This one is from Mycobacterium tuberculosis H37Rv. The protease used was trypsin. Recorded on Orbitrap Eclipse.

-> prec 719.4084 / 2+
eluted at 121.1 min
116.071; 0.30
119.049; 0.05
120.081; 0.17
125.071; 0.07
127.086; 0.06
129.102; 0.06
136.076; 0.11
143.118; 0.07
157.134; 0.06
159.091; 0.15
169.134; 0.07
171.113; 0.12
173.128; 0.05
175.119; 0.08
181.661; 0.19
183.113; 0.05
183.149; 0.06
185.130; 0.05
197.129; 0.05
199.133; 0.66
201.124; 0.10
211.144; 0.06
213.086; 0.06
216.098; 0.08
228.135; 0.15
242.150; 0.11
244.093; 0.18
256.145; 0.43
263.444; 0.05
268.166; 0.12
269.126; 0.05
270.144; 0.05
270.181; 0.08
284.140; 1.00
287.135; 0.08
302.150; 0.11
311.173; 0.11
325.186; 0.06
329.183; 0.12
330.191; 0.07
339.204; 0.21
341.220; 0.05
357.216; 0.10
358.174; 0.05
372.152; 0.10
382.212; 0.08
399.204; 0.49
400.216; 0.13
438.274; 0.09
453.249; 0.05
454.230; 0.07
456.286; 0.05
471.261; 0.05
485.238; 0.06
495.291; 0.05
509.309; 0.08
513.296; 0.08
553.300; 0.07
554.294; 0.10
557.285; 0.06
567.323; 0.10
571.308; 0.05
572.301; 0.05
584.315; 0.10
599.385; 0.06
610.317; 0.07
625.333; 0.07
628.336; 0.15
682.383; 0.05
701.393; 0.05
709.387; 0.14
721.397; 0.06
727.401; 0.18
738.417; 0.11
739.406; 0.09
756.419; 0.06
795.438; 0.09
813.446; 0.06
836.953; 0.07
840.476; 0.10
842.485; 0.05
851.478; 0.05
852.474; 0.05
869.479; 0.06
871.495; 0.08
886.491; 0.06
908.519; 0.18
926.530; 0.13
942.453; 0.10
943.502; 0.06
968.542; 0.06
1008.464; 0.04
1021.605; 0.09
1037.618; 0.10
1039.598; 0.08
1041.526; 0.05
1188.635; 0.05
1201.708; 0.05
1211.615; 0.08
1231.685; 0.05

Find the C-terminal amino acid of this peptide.
The residue is proline (P).

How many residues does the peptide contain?
14 residues.

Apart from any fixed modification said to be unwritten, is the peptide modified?
No.

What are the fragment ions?
y2-H2O 284.140
y3 399.204
y1 116.071
b10-H2O 908.519
W immonium 159.091
b2 228.135
b4 400.216
b10 926.530
int(GLP) 268.166
b3 329.183
int(ALG) 242.150
b3-H2O 311.173
y2 302.150
b8-H2O 738.417
b6-NH3 567.323
int(TALA) 357.216
b11-H2O 1021.605
b8-NH3 739.406
b11 1039.598
int(NTA) 287.135
b5 513.296
b4-H2O 382.212
b8 756.419
y6 682.383
b9-NH3 852.474
int(NTA-H2O) 269.126
b5-H2O 495.291

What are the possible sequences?
INTALATALGLPWP
Est. probability: 0.99

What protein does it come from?
Endoribonuclease MazF4 (mazF4, P9WII5), residues 92 to 105.